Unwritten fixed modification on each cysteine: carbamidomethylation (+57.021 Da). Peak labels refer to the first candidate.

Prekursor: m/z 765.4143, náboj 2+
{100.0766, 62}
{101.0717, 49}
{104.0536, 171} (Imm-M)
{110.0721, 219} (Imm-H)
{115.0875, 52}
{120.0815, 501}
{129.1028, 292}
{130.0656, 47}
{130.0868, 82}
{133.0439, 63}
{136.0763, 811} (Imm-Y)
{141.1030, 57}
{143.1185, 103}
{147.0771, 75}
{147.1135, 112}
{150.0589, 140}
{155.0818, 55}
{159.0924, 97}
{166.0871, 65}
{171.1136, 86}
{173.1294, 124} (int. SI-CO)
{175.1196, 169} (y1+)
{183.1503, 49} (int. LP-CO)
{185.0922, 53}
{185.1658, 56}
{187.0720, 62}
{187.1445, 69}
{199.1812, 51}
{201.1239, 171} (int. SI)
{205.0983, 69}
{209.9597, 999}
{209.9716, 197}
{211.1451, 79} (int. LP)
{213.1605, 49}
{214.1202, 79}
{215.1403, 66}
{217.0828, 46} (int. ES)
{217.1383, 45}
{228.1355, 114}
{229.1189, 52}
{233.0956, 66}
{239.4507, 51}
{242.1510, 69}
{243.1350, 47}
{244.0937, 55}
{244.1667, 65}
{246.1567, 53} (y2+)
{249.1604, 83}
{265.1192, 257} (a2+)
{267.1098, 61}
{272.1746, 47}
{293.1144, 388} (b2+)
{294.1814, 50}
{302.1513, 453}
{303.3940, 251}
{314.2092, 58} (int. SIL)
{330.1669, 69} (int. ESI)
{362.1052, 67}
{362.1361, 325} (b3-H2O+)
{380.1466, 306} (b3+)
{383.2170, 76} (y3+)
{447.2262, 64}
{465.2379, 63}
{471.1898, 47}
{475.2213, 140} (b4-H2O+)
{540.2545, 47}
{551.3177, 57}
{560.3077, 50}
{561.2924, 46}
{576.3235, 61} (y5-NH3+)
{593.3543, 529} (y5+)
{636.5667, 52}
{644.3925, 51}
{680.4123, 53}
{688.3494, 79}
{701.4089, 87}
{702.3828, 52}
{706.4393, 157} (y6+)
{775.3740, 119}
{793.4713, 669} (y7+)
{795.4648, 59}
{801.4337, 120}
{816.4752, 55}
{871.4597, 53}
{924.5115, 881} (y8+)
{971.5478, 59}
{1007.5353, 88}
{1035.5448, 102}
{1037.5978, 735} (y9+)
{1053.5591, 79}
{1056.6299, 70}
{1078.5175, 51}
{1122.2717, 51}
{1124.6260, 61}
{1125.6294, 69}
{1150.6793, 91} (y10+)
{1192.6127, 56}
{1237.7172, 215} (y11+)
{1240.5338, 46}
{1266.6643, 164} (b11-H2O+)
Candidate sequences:
* YESILMSLPLHAR | 0.99
Modified residues: none
Elemental formula: C69H112N18O19S
Calculated monoisotopic mass: 1528.8072 Da
Mass error: +4.5 ppm
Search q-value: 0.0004
Source protein: Oxygen-dependent coproporphyrinogen-III oxidase (Coprox, Q9V3D2)
Protein positions: 351-363
Organism: Drosophila melanogaster
Measured neutral mass: 1528.814 Da
Residues whose order the peaks leave open: Y1-E2, P9-L10
Probably mixed in: DDMIELLGPRPFK/2 at m/z 765.91, with 147.1135 [y1+], 294.1814 [y2+], 362.1052 [b3+], 644.3925 [y5+], 701.4089 [y6+], 1056.6299 [y9+]

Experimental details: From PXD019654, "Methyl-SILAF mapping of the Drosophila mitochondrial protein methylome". The biological material was derived from Drosophila melanogaster. Protein cleavage by trypsin. Which fragmentation method? HCD.